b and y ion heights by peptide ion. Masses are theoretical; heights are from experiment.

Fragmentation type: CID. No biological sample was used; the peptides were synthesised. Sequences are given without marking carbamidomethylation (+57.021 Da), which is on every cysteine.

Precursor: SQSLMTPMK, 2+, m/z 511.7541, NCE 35
216.098 34 b2
303.130 6 b3
375.206 15 y3
404.209 1 y7(2+)
416.214 5 b4
468.238 6 y8(2+)
476.254 26 y4
547.254 8 b5
607.294 21 y5
648.302 8 b6
720.378 20 y6
745.355 1 b7
807.410 100 y7
876.395 8 b8

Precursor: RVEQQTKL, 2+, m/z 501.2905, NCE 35
256.177 4 b2
257.143 2 b4(2+)
260.197 14 y2
321.172 2 b5(2+)
361.245 7 y3
371.696 10 b6(2+)
385.219 19 b3
423.240 3 y7(2+)
435.743 12 b7(2+)
489.303 3 y4
513.278 17 b4
617.362 5 y5
641.337 47 b5
742.384 100 b6
845.473 1 y7
870.479 11 b7

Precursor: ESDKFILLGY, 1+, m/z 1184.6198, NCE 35
460.204 4 b4
607.272 8 b5
720.356 28 b6
725.423 1 y6
833.440 38 b7
853.518 6 y7
946.524 100 b8
968.545 3 y8
1003.546 39 b9
1055.577 2 y9

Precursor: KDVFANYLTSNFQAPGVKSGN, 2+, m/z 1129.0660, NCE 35
343.198 2 b3
405.209 9 y4
490.266 4 b4
504.278 3 y5
561.299 10 y6
658.352 91 y7
675.346 5 b6
710.365 3 y14(2+)
729.389 29 y8
791.897 2 y15(2+)
800.394 2 b14(2+)
838.409 14 b7
848.920 2 y16(2+)
857.448 5 y9
877.431 1 b16(2+)
884.437 2 y17(2+)
926.965 3 b17(2+)
951.493 29 b8
957.971 2 y18(2+)
991.013 5 b18(2+)
1004.516 16 y10
1007.505 4 y19(2+)
1034.529 16 b19(2+)
1052.541 21 b9
1063.039 15 b20(2+)
1065.019 6 y20(2+)
1118.559 7 y11
1139.573 4 b10
1205.591 30 y12
1253.616 12 b11
1306.639 45 y13
1400.684 14 b12
1419.723 31 y14
1528.743 34 b13
1582.786 34 y15
1599.780 100 b14
1696.829 17 y16
1753.854 2 b16
1767.866 10 y17
1852.923 15 b17
1914.934 6 y18

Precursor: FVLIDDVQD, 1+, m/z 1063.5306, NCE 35
360.228 5 b3
473.312 7 b4
476.199 1 y4
588.339 12 b5
591.226 8 y5
703.366 30 b6
704.310 20 y6
802.435 100 b7
817.394 46 y7
916.462 3 y8
930.493 68 b8

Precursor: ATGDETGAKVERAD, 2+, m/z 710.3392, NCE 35
345.140 7 b4
361.183 21 y3
394.717 1 y7(2+)
423.227 2 y8(2+)
474.183 42 b5
490.226 35 y4
530.251 9 b11(2+)
538.273 88 y10(2+)
575.231 6 b6
589.294 51 y5
595.786 10 y11(2+)
608.302 38 b12(2+)
624.297 100 y12(2+)
632.252 18 b7
643.820 60 b13(2+)
674.821 43 y13(2+)
703.289 2 b8
717.389 20 y6
788.426 24 y7
831.384 9 b9
845.448 63 y8
930.453 22 b10
946.495 46 y9
1059.495 19 b11
1075.538 14 y10
1247.586 6 y12

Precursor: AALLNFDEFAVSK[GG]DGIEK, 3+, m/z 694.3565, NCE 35
256.166 14 b3
276.155 2 y2
369.250 8 b4
446.261 11 y4
483.293 3 b5
495.267 8 y8(2+)
530.785 3 y9(2+)
561.288 5 y5
604.320 6 y10(2+)
630.361 2 b6
668.841 6 y11(2+)
726.354 16 y12(2+)
745.388 1 b7
799.888 30 y13(2+)
803.426 3 y6
818.404 1 b14(2+)
856.910 100 y14(2+)
890.458 11 y7
913.452 73 y15(2+)
969.994 66 y16(2+)
989.526 5 y8
1005.513 3 y17(2+)
1060.563 2 y9
1092.536 2 b10

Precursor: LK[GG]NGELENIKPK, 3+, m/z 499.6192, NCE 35
147.113 2 y1
186.634 3 y3(2+)
243.176 14 y4(2+)
244.166 43 y2
300.197 23 y5(2+)
328.672 13 b5(2+)
356.229 55 b2
364.719 12 y6(2+)
372.261 48 y3
385.214 11 b6(2+)
421.261 53 y7(2+)
449.735 12 b7(2+)
470.272 14 b3
485.345 47 y4
506.757 4 b8(2+)
514.293 9 y9(2+)
527.294 7 b4
563.299 17 b9(2+)
571.314 77 y10(2+)
599.388 100 y5
627.346 7 b10(2+)
656.336 89 b5
675.872 12 b11(2+)
692.383 60 y11(2+)
728.430 49 y6
769.420 42 b6
841.514 11 y7
898.463 16 b7
1012.506 8 b8
1125.590 10 b9
1141.621 1 y10

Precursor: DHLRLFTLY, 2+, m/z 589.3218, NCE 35
182.081 7 y1
253.093 14 b2
295.165 13 y2
366.177 6 b3
391.719 6 b6(2+)
396.213 5 y3
442.243 54 b7(2+)
498.785 100 b8(2+)
522.278 8 b4
531.808 12 y8(2+)
543.281 5 y4
635.362 8 b5
656.365 2 y5
782.431 26 b6
812.466 11 y6
883.478 26 b7
925.551 16 y7
996.562 19 b8

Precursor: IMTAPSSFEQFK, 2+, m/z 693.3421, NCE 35
245.132 6 b2
294.181 1 y2
346.180 6 b3
417.217 8 b4
422.240 1 y3
485.237 18 y8(2+)
520.756 3 y9(2+)
551.282 2 y4
571.280 8 y10(2+)
636.800 5 y11(2+)
698.351 1 y5
785.383 3 y6
872.415 3 y7
969.468 100 y8
1040.505 14 y9
1092.503 2 b10
1141.552 41 y10
1239.571 2 b11

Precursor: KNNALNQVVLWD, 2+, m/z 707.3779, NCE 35
243.145 1 b2
320.124 22 y2
428.225 3 b4
433.208 16 y3
441.743 2 b8(2+)
491.277 2 b9(2+)
532.277 9 y4
541.309 14 b5
547.819 6 b10(2+)
631.345 8 y5
640.859 100 b11(2+)
655.352 6 b6
759.404 4 y6
783.411 5 b7
873.446 9 y7
882.479 19 b8
981.548 51 b9
986.531 4 y8
1094.632 60 b10

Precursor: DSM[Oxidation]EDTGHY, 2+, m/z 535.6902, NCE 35
182.081 16 y1
203.066 6 b2
319.140 7 y2
350.102 21 b3
376.162 33 y3
434.661 100 y7(2+)
445.153 47 b8(2+)
477.209 47 y4
478.177 44 y8(2+)
479.144 24 b4
592.236 67 y5
594.171 19 b5
695.219 12 b6
721.279 100 y6
752.240 2 b7
868.314 21 y7
889.299 20 b8

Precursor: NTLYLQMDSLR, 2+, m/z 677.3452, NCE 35
216.098 11 b2
288.203 4 y2
311.155 11 y5(2+)
329.182 21 b3
375.235 19 y3
431.726 1 y7(2+)
490.262 23 y4
492.245 25 b4
513.258 3 y8(2+)
569.800 23 y9(2+)
605.329 19 b5
620.324 18 y10(2+)
621.302 37 y5
733.388 13 b6
749.361 55 y6
862.445 79 y7
864.428 16 b7
979.455 16 b8
1025.508 100 y8
1066.487 4 b9
1138.593 35 y9
1179.571 5 b10